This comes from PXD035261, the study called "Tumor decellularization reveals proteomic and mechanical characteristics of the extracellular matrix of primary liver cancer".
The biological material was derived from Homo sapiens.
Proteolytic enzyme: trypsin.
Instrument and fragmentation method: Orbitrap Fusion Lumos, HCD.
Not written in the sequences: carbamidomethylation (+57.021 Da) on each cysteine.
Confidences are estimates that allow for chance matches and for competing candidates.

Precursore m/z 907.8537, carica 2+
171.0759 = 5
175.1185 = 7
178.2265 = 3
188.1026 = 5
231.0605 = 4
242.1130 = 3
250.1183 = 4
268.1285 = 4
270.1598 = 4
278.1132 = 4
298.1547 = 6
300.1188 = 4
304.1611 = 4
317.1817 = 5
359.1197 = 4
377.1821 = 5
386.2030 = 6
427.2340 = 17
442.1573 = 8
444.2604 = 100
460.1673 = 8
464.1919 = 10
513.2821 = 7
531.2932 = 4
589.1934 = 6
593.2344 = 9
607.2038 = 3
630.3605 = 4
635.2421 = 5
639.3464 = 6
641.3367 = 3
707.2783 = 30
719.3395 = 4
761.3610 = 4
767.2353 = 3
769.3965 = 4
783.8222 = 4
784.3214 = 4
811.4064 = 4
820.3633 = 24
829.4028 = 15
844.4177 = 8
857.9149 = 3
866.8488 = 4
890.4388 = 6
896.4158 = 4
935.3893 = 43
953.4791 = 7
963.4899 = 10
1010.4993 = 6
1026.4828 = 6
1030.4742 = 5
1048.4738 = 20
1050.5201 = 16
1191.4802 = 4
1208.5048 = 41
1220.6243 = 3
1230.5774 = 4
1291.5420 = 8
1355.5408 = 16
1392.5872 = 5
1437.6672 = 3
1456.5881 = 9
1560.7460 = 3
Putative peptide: DDQTM[Oxidation]CLDINECER - 0.99
Modified residues: oxidation on M5
Calculated mass: 1813.6917 Da
Mass error: +0.6 ppm
Matched intensity: 46%
Bond coverage: 12 of 13
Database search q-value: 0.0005
Protein: Fibrillin-1 (FBN1, P35555)
Location: 1884-1897
Taxon: Homo sapiens
Measured neutral mass: 1813.693 Da
Order not fixed by the main ion series: none
Fragment annotation: y1 175.1185, y2 304.1611, y3 464.1919, y4 593.2344, y5 707.2783, y6 820.3633, y7 935.3893, y8 1048.4738, y9 1208.5048, y10 1355.5408, y11 1456.5881, b2 231.0605, b3 359.1197, b4 460.1673, b5 607.2038, b6 767.2353, y9-NH3 1191.4802, y10-CH4SO 1291.5420, y11-CH4SO 1392.5872, y12-H2O^2+ 783.8222, b4-H2O 442.1573, b5-H2O 589.1934, y12-H2O^2+ M+1 784.3214